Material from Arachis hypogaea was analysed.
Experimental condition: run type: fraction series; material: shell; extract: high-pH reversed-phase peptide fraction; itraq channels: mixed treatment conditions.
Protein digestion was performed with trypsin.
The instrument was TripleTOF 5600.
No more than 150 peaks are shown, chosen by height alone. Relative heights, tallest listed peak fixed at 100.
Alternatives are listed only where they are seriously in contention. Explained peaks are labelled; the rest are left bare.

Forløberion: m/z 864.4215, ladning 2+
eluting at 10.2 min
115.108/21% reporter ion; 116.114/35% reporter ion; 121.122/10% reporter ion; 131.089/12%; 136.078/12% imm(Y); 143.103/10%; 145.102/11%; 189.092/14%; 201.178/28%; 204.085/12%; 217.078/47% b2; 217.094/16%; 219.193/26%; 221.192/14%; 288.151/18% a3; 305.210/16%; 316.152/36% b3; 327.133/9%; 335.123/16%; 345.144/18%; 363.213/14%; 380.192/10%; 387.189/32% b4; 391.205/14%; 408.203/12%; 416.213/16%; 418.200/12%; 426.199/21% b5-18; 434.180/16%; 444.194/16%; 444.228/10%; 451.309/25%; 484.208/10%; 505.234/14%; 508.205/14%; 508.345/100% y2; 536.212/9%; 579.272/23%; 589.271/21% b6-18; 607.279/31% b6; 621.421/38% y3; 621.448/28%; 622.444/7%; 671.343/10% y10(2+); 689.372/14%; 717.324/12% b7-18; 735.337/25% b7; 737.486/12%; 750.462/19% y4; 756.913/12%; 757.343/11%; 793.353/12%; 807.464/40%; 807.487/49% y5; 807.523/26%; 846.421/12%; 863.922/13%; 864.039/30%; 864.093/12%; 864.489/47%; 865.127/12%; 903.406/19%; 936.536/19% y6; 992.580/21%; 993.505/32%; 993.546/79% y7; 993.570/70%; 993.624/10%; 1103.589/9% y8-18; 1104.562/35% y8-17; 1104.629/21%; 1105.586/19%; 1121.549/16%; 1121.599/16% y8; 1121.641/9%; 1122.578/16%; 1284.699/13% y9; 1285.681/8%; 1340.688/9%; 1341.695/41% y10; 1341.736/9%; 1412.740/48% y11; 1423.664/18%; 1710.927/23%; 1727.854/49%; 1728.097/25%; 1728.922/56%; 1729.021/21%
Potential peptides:
1. SEVAGYQGEGELGK[+304.2054], probability 0.99
Chemical formula: C67[13C]7H118N19[15N]O27
Calculated monoisotopic mass: 1726.8680 Da
Explained intensity: 41%
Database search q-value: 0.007
Residues the ladder does not order: S1-E2, G13-K14